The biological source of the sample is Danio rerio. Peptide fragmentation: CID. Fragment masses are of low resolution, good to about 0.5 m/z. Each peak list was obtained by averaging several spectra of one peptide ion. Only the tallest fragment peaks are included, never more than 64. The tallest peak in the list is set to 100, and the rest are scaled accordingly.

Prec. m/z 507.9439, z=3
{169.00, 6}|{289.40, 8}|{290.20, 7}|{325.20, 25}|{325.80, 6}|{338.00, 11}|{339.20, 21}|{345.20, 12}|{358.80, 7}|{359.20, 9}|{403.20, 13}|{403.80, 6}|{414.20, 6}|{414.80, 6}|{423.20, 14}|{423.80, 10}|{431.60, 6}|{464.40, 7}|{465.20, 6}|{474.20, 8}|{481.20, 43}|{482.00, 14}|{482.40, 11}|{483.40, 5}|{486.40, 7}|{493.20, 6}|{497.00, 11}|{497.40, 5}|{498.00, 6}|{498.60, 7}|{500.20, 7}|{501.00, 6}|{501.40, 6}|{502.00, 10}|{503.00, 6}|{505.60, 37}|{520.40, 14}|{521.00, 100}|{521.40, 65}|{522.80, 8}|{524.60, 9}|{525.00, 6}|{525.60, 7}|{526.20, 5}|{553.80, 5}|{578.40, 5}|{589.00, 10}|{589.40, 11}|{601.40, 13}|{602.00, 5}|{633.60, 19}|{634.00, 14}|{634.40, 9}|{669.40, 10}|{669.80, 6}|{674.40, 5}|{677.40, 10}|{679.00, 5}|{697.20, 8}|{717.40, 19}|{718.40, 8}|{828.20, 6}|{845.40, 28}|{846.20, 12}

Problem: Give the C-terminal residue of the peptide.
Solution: Arginine, R.

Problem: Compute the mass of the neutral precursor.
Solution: Result 1520.810 Da; calc: (m/z − 1.00728) × 3.

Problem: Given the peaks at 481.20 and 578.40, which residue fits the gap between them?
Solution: The gap is 97.20, which matches proline (P), residue mass 97.05.

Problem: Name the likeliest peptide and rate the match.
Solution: LAAPQPVQGWEGIR
Match confidence: very high, 99%

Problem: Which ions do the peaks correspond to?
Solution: 325.20 a4, 339.20 b7^2, 345.20 y3, 359.20 y6^2, 403.20 b8^2, 474.20 y4, 481.20 b5, 502.00 precursor-H2O^3, 521.00 y9^2, 578.40 b6, 589.40 b11^2, 634.00 y11^2, 669.40 y12^2, 674.40 b13^2, 677.40 b7, 717.40 y6, 718.40 y6 iso1, 845.40 y7

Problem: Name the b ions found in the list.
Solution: b5, b6, b7, b8, b11 and b13.

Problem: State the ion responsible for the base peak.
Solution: m/z 521.00 is assigned as y9^2, that is, the last 9 residues (PVQGWEGIR), charge 2+.